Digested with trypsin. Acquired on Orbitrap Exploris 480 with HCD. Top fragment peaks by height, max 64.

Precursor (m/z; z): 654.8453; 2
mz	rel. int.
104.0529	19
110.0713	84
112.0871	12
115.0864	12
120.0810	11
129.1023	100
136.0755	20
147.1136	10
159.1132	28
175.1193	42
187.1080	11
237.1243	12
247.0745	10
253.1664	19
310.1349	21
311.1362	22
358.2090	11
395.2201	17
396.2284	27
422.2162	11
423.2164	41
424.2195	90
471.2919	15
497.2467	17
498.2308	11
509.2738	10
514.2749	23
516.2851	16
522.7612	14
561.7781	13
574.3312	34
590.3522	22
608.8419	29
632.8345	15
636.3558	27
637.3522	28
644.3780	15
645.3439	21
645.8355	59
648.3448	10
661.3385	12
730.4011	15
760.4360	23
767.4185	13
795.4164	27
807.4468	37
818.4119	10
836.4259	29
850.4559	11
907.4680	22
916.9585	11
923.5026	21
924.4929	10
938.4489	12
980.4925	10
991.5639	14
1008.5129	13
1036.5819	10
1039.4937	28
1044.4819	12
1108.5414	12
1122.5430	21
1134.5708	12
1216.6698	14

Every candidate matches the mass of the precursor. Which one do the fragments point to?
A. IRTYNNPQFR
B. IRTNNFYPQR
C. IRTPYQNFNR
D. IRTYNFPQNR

D. Tally of matched b and y ions: 6 for A, 4 for B, 4 for C and 8 for D.

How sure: 99%
Peak assignments:
  645.8355 precursor-18^2+
  175.1193 y(1)
  1039.4937 y(8)
  795.4164 b(6)
  514.2749 y(4)
  136.0755 imm Y
  253.1664 b(2)-17
  497.2467 y(4)-17
  767.4185 a(6)
  661.3385 y(5)
  1134.5708 b(9)
  938.4489 y(7)
  112.0871 imm R-17
  120.0810 imm F
  648.3448 b(5)